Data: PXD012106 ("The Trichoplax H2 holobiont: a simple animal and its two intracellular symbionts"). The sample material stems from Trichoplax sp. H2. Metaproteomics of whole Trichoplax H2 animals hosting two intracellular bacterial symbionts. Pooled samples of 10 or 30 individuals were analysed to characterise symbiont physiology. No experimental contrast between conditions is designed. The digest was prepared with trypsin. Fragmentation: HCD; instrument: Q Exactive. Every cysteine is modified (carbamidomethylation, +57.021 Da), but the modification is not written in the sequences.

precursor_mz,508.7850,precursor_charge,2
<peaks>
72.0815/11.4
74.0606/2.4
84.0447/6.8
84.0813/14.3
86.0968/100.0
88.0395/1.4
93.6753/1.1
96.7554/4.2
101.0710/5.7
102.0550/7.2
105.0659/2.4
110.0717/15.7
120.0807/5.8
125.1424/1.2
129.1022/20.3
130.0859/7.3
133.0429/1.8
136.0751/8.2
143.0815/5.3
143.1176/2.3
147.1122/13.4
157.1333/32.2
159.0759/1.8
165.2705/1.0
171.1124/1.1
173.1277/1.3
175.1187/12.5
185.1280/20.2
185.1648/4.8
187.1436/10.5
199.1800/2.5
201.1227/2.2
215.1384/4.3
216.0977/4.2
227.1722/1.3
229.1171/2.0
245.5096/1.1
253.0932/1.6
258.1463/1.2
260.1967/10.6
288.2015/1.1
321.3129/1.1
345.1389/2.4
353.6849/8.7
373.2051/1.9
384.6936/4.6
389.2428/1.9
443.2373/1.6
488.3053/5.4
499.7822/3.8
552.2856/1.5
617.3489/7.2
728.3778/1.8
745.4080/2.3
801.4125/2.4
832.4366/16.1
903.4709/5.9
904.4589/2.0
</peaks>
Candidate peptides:
1) LASQEVELK (prob. 0.99)
Chemical formula: C44H77N11O16
Calculated mass: 1015.5550 Da
Share of listed intensity explained: 73%
Measured neutral mass: 1015.555 Da
Stretches of unproven order: none
Assigned peaks:
mz,ion
86.0968,immonium L/I
157.1333,a2
129.1022,y1-H2O
185.1280,b2
832.4366,y7
84.0813,immonium K-NH3
147.1122,y1
72.0815,immonium V
260.1967,y2
130.0859,y1-NH3
617.3489,y5
102.0550,immonium E
84.0447,immonium E-H2O
903.4709,y8
101.0710,immonium Q
488.3053,y4
216.0977,internal SQ
499.7822,parent-H2O^2
345.1389,internal SQE
745.4080,y6
201.1227,internal EV-CO
229.1171,internal EV
373.2051,y6^2
389.2428,y3
728.3778,y6-NH3
159.0759,internal AS
443.2373,y8-H2O^2